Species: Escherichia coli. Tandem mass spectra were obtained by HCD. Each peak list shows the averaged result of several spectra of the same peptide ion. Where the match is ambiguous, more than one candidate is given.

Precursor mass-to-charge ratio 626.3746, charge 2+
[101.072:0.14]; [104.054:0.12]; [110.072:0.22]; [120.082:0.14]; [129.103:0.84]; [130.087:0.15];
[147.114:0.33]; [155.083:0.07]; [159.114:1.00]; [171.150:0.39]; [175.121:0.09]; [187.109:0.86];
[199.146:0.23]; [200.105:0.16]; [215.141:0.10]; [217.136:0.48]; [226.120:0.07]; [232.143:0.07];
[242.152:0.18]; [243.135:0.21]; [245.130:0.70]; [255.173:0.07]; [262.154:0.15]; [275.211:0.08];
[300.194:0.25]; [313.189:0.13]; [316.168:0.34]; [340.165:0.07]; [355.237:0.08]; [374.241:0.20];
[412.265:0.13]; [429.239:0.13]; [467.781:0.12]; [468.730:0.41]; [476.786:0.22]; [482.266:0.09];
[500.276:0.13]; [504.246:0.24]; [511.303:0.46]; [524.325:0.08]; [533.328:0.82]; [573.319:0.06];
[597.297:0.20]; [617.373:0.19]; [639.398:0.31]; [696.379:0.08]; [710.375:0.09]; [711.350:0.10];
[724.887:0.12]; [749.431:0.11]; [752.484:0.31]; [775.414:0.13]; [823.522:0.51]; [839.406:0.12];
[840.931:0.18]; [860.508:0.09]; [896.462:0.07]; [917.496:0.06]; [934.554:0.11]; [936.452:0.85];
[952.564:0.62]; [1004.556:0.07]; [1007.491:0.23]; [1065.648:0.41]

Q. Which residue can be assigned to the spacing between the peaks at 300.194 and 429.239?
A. The residue mass of glutamate (E) is 129.043, which matches the gap of 129.045.

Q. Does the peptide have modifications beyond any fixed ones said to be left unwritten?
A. None.

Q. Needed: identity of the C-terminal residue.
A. That is lysine (K).

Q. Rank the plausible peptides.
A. SVIEALKHGGLK (near certain, 99%)

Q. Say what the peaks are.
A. immonium H 110.072 | y1-H2O 129.103 | y1-NH3 130.087 | y1 147.114 | a2 159.114 | b2 187.109 | internal IE-CO 215.141 | internal IE 243.135 | b3 300.194 | y4 374.241 | y8++ 412.265 | b4 429.239 | y9-H2O++ 467.781 | y9++ 476.786 | b5-H2O 482.266 | b5 500.276 | y5 511.303 | y10-H2O++ 524.325 | y10++ 533.328 | precursor-H2O++ 617.373 | y6 639.398 | y7 752.484 | y8 823.522 | b8-H2O 860.508 | y9-H2O 934.554 | y9 952.564 | y10 1065.648

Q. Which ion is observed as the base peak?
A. Peak at m/z 159.114, assigned a2: the first 2 residues (SV), charge 1+, minus CO.